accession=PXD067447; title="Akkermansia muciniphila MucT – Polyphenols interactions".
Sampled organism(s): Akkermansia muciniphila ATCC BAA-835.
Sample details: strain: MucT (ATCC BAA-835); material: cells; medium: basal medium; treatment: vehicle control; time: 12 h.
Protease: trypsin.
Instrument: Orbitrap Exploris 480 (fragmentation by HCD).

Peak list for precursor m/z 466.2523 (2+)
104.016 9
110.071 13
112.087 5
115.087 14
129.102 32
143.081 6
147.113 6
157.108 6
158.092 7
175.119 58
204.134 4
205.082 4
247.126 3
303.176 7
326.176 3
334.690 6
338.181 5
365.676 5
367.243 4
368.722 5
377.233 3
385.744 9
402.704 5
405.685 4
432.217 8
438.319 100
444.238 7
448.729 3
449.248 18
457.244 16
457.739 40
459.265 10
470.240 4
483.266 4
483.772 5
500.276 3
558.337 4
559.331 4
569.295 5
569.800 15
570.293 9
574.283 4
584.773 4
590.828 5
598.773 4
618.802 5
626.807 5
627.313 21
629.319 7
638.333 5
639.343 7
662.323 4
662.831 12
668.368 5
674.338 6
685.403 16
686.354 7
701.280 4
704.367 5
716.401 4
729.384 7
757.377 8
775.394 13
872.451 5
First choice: RTLEEGAR
P(correct): 99%
PTMs: none
Molecular formula: C37H66N14O14
Precursor error: +1.9 ppm
Share of listed intensity explained: 31%
Bonds covered: 6 of 7
From protein: Tryptophan--tRNA ligase (trpS, B2ULC6)
Neutral mass: 930.490 Da
Order not shown by the fragments: L3-E4
Fragment ions: 112.087 = immonium R-17, 157.108 = y1-18, 158.092 = y1-17, 175.119 = y1, 303.176 = y3, 432.217 = y4, 457.244 = precursor-18^2+, 457.739 = precursor-17^2+, 500.276 = b4, 629.319 = b5, 674.338 = y6, 686.354 = b6, 729.384 = a7, 757.377 = b7, 775.394 = y7